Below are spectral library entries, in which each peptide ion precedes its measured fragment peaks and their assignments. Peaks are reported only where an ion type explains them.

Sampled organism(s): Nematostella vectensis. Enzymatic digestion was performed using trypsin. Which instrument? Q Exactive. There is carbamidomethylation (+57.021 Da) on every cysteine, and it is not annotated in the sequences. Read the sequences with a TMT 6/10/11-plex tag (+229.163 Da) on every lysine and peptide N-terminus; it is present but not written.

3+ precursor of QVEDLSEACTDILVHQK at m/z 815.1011
BEGIN PEAKS
102.05;10.8 immonium E
110.07;36.0 immonium H
133.04;17.5 immonium C(cam)
199.07;7.8 SE-H2O internal
217.08;7.1 SE internal
230.17;27.9 cleaved tag
232.07;5.7 AC internal
237.13;6.3 VH internal
266.12;5.2 HQ internal
358.23;10.0 b1
359.10;5.8 CTD-H2O internal
376.27;34.2 y1
377.11;12.7 CTD internal
448.15;7.0 SEAC internal
457.30;7.8 b2
486.32;4.4 y2-H2O
487.31;8.3 y2-NH3
504.33;58.0 y2
586.34;8.0 b3
641.39;100.0 y3
701.36;32.3 b4
740.46;36.5 y4
853.54;22.8 y5
883.47;19.7 b6-H2O
901.48;23.2 b6
966.63;8.8 y6
1012.51;26.6 b7-H2O
1030.52;31.3 b7
1081.65;5.3 y7
1101.56;40.4 b8
1182.70;4.1 y8
1261.59;5.4 b9
1477.66;23.6 b11
1590.74;5.1 b12
1703.83;3.5 b13
END PEAKS
Estimated probability: 99%

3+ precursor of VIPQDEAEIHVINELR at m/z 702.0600
BEGIN PEAKS
102.06;22.8 immonium E
110.07;95.1 immonium H
158.09;5.0 y1-NH3
175.12;28.9 y1
201.09;9.6 EA internal
209.14;17.2 HV-CO internal
223.15;3.3 IH-CO internal
226.12;8.7 PQ internal
237.13;12.7 HV internal
244.09;3.4 QD internal
245.08;10.9 DE internal
251.15;9.3 IH internal
270.19;2.7 y2-H2O
288.20;35.9 y2
301.24;8.2 a1
316.11;4.1 DEA internal
329.24;28.5 b1
341.14;24.0 PQD internal
350.22;5.4 IHV internal
357.18;4.1 INE internal
380.19;3.2 EIH internal
414.33;6.4 a2
417.24;2.3 y3
442.32;100.0 b2
470.19;8.5 PQDE internal
497.30;3.7 y8++
514.26;2.8 y4-NH3
531.29;13.4 y4
541.22;3.8 PQDEA internal
597.33;2.0 y10++
627.35;2.3 y5-NH3
644.37;50.0 y5
667.43;20.0 b4
670.27;4.4 PQDEAE internal
730.90;4.4 b11++
743.44;56.8 y6
782.46;39.2 b5
863.47;2.5 y7-NH3
880.50;85.0 y7
911.50;26.9 b6
982.54;15.6 b7
993.58;15.9 y8
1083.58;5.0 a8
1111.58;38.6 b8
1122.62;9.6 y9
1193.66;8.7 y10
1196.67;2.7 a9
1224.66;18.1 b9
1322.70;4.5 y11
1361.72;14.5 b10
1437.73;4.1 y12
1662.84;6.8 y14
END PEAKS
Estimated probability: 99%

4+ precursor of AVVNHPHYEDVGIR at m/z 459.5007
BEGIN PEAKS
102.06;11.2 immonium E
110.07;97.8 immonium H
112.09;3.9 immonium R-NH3
136.08;100.0 immonium Y
143.12;13.1 GI-CO internal
158.09;12.9 y1-NH3
171.11;5.4 GI internal
175.12;40.9 y1
207.12;40.6 HP-CO internal
230.17;8.2 cleaved tag
235.12;41.3 HP internal
252.11;5.2 NH internal
265.12;4.8 YE-CO internal
271.18;4.9 y2-NH3
272.12;2.7 DVG internal
273.21;4.9 a1
288.20;9.3 y2
293.11;3.1 YE internal
301.13;4.1 HY internal
301.21;23.8 b1
328.20;8.0 y3-NH3
345.22;55.9 y3
372.28;9.9 a2
398.18;3.0 PHY internal
400.27;43.6 b2
408.14;3.1 YED internal
444.29;39.5 y4
471.35;2.6 a3
499.34;22.4 b3
545.20;5.7 HYED internal
559.32;24.4 y5
585.39;4.7 a4
613.39;43.0 b4
642.25;8.7 PHYED internal
670.35;6.5 y6-H2O
688.36;13.0 y6
722.45;13.6 a5
733.42;14.9 b5-NH3
750.44;41.5 b5
847.50;3.0 b6
851.42;14.9 y7
956.56;39.0 a7
967.53;11.0 b7-NH3
984.56;27.0 b7
988.48;11.6 y8
1067.53;2.5 y9-H2O
1085.53;8.9 y9
1147.62;4.5 b8
1276.66;4.6 b9
1391.69;13.5 b10
END PEAKS
Estimated probability: 99%

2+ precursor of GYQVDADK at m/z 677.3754
BEGIN PEAKS
101.07;2.1 immonium Q
136.08;7.9 immonium Y
230.17;100.0 cleaved tag
259.20;4.1 a1
287.19;19.7 b1
376.27;81.6 y1
422.26;15.5 a2
450.25;21.4 b2
491.30;11.4 y2
550.32;9.0 a3
562.34;41.4 y3
578.31;34.6 b3
776.43;13.1 y5
792.41;43.0 b5
863.44;8.4 b6
904.49;5.9 y6
978.47;35.7 b7
1067.56;4.5 y7
END PEAKS
Estimated probability: 98%

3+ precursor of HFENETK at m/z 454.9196
BEGIN PEAKS
102.06;24.9 immonium E
110.07;6.5 immonium H
120.08;100.0 immonium F
216.10;2.4 EN-CO internal
226.08;5.2 EN-H2O internal
239.17;1.9 y2++
244.09;3.2 EN internal
249.12;2.6 FE-CO internal
277.12;3.5 FE internal
339.23;22.3 a1
367.23;91.8 b1
376.27;43.5 y1
459.31;2.8 y2-H2O
477.32;41.0 y2
486.30;11.2 a2
514.30;23.8 b2
588.36;8.5 y3-H2O
606.36;8.4 y3
615.34;13.2 a3
643.34;25.2 b3
703.38;3.8 y4-NH3
720.41;8.4 y4
729.39;3.1 a4
740.35;6.6 b4-NH3
757.38;18.9 b4
832.42;2.4 y5-NH3
869.40;2.1 b5-NH3
886.42;2.9 b5
END PEAKS
Estimated probability: 99%

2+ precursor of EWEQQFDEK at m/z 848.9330
BEGIN PEAKS
102.06;4.3 immonium E
120.08;6.0 immonium F
230.17;100.0 cleaved tag
331.22;18.0 a1
359.21;39.3 b1
376.27;40.8 y1
505.32;39.0 y2
545.29;10.0 b2
620.34;8.8 y3
646.34;11.0 a3
674.33;16.1 b3
767.41;12.8 y4
802.39;10.8 b4
930.45;6.0 b5
1006.51;6.2 y6-NH3
1023.53;4.8 y6
1192.54;10.2 b7
1338.64;5.3 y8
END PEAKS
Estimated probability: 99%